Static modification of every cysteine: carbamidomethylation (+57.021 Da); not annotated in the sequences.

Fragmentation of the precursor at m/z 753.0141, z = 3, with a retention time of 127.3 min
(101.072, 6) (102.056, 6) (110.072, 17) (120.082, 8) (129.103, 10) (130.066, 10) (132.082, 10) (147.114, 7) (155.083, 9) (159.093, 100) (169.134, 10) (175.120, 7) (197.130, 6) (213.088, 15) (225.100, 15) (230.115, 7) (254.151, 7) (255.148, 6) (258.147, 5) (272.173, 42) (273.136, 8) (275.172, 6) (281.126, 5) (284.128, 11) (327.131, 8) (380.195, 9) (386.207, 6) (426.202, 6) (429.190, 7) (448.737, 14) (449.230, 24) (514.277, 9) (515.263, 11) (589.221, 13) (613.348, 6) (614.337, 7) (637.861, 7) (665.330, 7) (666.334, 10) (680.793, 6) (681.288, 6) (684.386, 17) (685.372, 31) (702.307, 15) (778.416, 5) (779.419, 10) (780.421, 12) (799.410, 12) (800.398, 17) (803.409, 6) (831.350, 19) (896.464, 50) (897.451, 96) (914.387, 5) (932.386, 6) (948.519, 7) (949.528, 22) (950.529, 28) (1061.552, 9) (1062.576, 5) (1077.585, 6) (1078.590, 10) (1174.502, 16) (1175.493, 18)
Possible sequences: {"HSGFCLETQN[Deamidated]WPDAVNQPR": 0.40, "HSGFCLETQ[Deamidated]NWPDAVNQPR": 0.35, "HSGFCLETQNWPDAVNQ[Deamidated]PR": 0.15, "HSGFCLETQNWPDAVN[Deamidated]QPR": 0.05}
The doubt is over which residue is modified.
Matched peaks (best match):
imm(Q) 101.072
imm(E) 102.056
imm(H) 110.072
imm(F) 120.082
imm(W) 159.093
y1 175.120
internal PD 213.088
b2 225.100
internal TQ 230.115
y2-NH3 255.148
y2 272.173
internal PDA 284.128
b4 429.190
y8++ 448.737
y4 514.277
b5 589.221
y5 613.348
b11++ 681.288
y6 684.386
b6 702.307
y7 799.410
b7 831.350
y8 896.464
b8-H2O 914.387
b10 1175.493

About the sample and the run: The biological material was derived from Homo sapiens. Recorded for this sample: method: Q Exactive, LC-MS/MS. Digested with trypsin. Fragmentation was carried out by HCD.